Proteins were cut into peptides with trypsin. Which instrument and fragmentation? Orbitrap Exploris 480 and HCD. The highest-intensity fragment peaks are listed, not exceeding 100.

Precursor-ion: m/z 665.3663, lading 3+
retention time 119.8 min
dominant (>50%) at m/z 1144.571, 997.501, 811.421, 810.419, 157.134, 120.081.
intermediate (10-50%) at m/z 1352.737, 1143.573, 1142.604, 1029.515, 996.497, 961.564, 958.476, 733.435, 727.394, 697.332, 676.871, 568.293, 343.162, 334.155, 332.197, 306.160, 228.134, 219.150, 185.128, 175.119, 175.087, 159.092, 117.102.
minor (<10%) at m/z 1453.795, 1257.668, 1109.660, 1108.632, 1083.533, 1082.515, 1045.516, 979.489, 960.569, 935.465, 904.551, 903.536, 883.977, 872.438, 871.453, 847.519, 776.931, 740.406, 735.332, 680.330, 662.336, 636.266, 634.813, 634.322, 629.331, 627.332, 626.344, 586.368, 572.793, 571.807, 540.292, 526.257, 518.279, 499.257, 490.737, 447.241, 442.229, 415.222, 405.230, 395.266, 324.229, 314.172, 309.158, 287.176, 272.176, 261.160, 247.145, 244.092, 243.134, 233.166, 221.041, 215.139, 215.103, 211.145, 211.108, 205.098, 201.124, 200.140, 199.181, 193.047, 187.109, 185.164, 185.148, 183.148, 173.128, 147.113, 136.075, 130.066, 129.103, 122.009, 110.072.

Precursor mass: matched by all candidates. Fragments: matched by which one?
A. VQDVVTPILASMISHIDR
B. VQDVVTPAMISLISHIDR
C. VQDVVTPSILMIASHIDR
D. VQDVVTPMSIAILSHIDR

VQDVVTPILASMISHIDR, option A.

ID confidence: near certain
Identified fragments: y1 +R at 175.119 | y4 +HID at 540.292 | y6 +IS at 740.406 | y7 +M at 871.453 | y8 +S at 958.476 | y9 +A at 1029.515 | y10 +L at 1142.604 | y10 2+ at 571.807 | y12 +PI at 1352.737 | y12 2+ at 676.871 | y13 +T at 1453.795 | y13 2+ at 727.394 | y14 2+ +V at 776.931 | y16 2+ +DV at 883.977 | b2 +VQ at 228.134 | b3 +D at 343.162 | b4 +V at 442.229 | b2-NH3 at 211.108 | a2 at 200.140 | Imm-H at 110.072
Looks chimeric with: AIFWIEYVMR [z=2] - b2 at 185.128 | y2 at 306.160 | b3 at 332.197 | y3 at 405.230 | b4 at 518.279 | y4 at 568.293 | y5 at 697.332 | y6 at 810.419 | y7 at 996.497 | y8 at 1143.573